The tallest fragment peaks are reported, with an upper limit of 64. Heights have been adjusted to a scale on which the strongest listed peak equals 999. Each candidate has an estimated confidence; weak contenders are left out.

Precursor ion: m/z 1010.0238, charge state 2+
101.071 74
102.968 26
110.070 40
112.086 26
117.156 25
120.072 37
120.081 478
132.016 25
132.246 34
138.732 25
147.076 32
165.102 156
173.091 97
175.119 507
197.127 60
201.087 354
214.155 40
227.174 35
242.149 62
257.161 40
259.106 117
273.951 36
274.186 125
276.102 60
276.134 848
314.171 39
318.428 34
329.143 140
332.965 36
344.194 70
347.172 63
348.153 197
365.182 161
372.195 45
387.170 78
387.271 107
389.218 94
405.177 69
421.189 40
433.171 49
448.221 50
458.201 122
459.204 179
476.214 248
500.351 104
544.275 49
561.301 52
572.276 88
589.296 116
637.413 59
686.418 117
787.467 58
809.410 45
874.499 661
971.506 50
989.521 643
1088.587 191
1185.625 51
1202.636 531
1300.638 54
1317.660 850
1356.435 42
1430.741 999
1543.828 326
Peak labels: 175.119 [y(1)] | 274.186 [y(2)] | 387.271 [y(3)] | 500.351 [y(4)] | 686.418 [y(6)] | 787.467 [y(7)] | 874.499 [y(8)] | 989.521 [y(9)] | 1088.587 [y(10)] | 1202.636 [y(11)] | 1317.660 [y(12)] | 1430.741 [y(13)] | 1543.828 [y(14)] | 201.087 [b(2)] | 348.153 [b(3)] | 476.214 [b(4)] | 589.296 [b(5)] | 257.161 [y(2)-NH3] | 971.506 [y(9)-H2O] | 1185.625 [y(11)-NH3] | 1300.638 [y(12)-NH3] | 458.201 [b(4)-H2O] | 572.276 [b(5)-NH3] | 173.091 [a(2)] | 448.221 [a(4)] | 561.301 [a(5)] | 214.155 [internal QI-CO] | 227.174 [internal IL] | 242.149 [internal QI] | 276.134 [internal FQ] | 329.143 [internal DNV] | 389.218 [internal FQI] | 405.177 [internal EFQ] | 101.071 [imm. Q] | 112.086 [imm. R-NH3] | 120.081 [imm. F]
Putative IDs:
1) AEFQILDNVDSTGELIVR, 0.99
Modified residues: none; Molecular formula: C88H143N23O31; Theoretical neutral mass: 2018.0320 Da; Mass error: +0.5 ppm; Matched intensity: 84%; Bonds covered: 15 of 17; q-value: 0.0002

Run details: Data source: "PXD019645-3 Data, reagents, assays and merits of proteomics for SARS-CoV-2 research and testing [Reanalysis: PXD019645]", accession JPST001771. The sample: material: cells. Protein cleavage by trypsin. Data were collected on Orbitrap Fusion Lumos.